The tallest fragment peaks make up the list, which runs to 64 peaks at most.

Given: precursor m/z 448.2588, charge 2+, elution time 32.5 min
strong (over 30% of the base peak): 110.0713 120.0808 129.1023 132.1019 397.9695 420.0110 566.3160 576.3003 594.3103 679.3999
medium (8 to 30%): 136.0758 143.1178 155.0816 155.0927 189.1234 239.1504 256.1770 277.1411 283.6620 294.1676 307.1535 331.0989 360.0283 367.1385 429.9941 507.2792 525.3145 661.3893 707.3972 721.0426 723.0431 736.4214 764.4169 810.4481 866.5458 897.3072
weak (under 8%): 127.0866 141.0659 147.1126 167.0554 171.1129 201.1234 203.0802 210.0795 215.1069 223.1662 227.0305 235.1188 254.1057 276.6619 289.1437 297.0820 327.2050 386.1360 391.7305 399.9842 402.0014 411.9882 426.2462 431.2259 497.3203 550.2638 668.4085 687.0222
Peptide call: VRHGGSLGL
Estimated probability: 0.99
Also possible: nothing close
Modified residues: none | Formula: C38H66N14O11 | Monoisotopic mass: 894.5035 Da | Precursor mass error: -0.6 ppm | Bond coverage: 5 of 8 | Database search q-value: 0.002 | Source protein: 26S proteasome non-ATPase regulatory subunit 1 (PSMD1, Q99460) | Protein's organism: Homo sapiens | Measured neutral mass: 894.503 Da
Peak annotations:
- Imm-H, 110.0713
- y1, 132.1019
- y2-H2O, 171.1129
- y2, 189.1234
- b2-NH3, 239.1504
- b2, 256.1770
- b6-NH3++, 289.1437
- b5, 507.2792
- a6, 566.3160
- b6-H2O, 576.3003
- b6, 594.3103
- a7, 679.3999
- b7, 707.3972
- a8, 736.4214
- b8, 764.4169

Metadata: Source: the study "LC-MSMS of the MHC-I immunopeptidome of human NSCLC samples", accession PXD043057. Species sampled: Homo sapiens. Sample details: material: lung tumor tissue; clinical group: non-small cell lung carcinoma; extract: MHC class I immunoprecipitation (W6/32), eluted peptides. The spectra come from peptides that were not subjected to protease digestion. Acquired on orbitrap.